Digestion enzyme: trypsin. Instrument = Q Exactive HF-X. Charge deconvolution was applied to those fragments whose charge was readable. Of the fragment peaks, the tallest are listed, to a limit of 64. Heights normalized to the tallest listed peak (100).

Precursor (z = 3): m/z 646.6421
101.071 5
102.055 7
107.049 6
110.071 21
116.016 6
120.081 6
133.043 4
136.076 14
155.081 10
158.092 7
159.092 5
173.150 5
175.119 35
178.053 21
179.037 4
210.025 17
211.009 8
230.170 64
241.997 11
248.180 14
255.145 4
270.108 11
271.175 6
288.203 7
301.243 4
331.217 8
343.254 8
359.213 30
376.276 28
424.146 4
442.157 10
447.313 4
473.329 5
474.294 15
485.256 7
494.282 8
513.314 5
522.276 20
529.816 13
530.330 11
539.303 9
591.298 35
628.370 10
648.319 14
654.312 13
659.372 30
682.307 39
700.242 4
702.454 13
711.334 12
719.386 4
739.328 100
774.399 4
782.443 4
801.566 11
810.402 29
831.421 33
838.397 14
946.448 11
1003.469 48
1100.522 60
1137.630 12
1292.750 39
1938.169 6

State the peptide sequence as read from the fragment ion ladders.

The 3+ precursor ion, m/z 646.6421, has neutral mass 1936.904 Da.

Here is the y series, read from the C-terminus and starting from water plus a proton (19.018):
y1 175.119: +156.101 = R
y2 288.203: +113.084 = L/I
y4 530.330: +242.127 = a gap consistent with E + L/I
y5 659.372: +129.042 = E
y6 774.399: +115.027 = D
y7 831.421: +57.022 = G
y8 946.448: +115.027 = D
y9 1003.469: +57.021 = G
y10 1100.522: +97.053 = P
Final y -> MH+: 837.39 = a gap, left open

In the b series, reading runs from the N-terminus and begins at a proton (1.007):
b1 359.213: +358.206 = E with the terminal +229.16
b2 522.276: +163.063 = Y
b3 682.307: +160.031 = C(+57.02)
b4 739.328: +57.021 = G
b5 838.397: +99.069 = V

These steps get as far as (+229.16)-EYC(+57.02)GVPGDGDE[gap 242.127]LR, leaving the gaps open. I and L are not distinguished.

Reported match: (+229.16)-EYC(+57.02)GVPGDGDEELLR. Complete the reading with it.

242.127 = EL (calculated 242.127)
The whole peptide comes to 1936.904 Da, against 1936.904 measured.

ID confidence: 99%
Marked peaks: 102.055: imm. E | 133.043: imm. C(cam) | 136.076: imm. Y | 155.081: internal PG | 158.092: y1-NH3 | 175.119: y1 | 230.170: intact tag | 270.108: internal PGD | 271.175: y2-NH3 | 288.203: y2 | 331.217: a1 | 359.213: b1 | 442.157: internal PGDGD | 494.282: a2 | 522.276: b2 | 530.330: y4 | 591.298: y11-H2O 2+ | 654.312: a3 | 659.372: y5 | 682.307: b3 | 711.334: a4 | 739.328: b4 | 774.399: y6 | 810.402: a5 | 831.421: y7 | 838.397: b5 | 946.448: y8 | 1003.469: y9 | 1100.522: y10